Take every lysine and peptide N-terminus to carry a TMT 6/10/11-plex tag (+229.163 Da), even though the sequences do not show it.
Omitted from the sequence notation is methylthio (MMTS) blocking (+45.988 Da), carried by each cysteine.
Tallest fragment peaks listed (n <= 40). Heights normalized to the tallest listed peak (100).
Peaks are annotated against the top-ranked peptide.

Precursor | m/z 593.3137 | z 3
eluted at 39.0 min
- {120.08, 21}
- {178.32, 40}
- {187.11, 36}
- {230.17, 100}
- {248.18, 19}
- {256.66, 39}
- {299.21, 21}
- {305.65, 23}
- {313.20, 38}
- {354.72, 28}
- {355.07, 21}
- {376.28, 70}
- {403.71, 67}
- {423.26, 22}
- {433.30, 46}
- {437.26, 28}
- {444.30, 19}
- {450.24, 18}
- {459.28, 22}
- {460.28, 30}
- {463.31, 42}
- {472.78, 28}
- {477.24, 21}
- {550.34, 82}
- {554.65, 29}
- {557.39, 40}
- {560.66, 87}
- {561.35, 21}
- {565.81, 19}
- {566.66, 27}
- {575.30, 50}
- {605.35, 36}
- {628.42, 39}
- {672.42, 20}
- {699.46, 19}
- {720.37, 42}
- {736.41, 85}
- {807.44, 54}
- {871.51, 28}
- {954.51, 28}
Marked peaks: imm(F) 120.08, cleaved tag 230.17, b3-H3PO4++ 256.66, b3++ 305.65, b4-H3PO4++ 313.20, y1 376.28, b5-H2O++ 403.71, b6-H3PO4++ 437.26, y2 463.31, b7-H3PO4++ 472.78, b6-H2O++ 477.24, y3 550.34, prec-H3PO4+++ 560.66, b9-H3PO4++ 565.81, y5 736.41, y6 807.44, y7 954.51
Best candidate: RGS(+79.97)LTFAGESSK, 99%
Formula: C68[13C]8H127N18[15N]2O26P
Calculated mass: 1776.9177 Da
Error: +0.9 ppm
Intensity explained: 55%
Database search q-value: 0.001
Protein match: Protein FAM83H (Fam83h, Q148V8)
Species: Mus musculus
Stretches of unproven order: R1-S3, L4-T5, G8-E9

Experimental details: Sample origin: Mus musculus. Conditions of this sample: strain: C57BL/6J; material: quadriceps muscle; extract: TiO2 phosphopeptide enrichment (acetyl-lysine flow-through); sex: male; mixed groups: young, aged, aged + Corylin, pooled reference. The peptides result from digestion with trypsin. The experiment used Orbitrap Fusion Lumos as its mass spectrometer.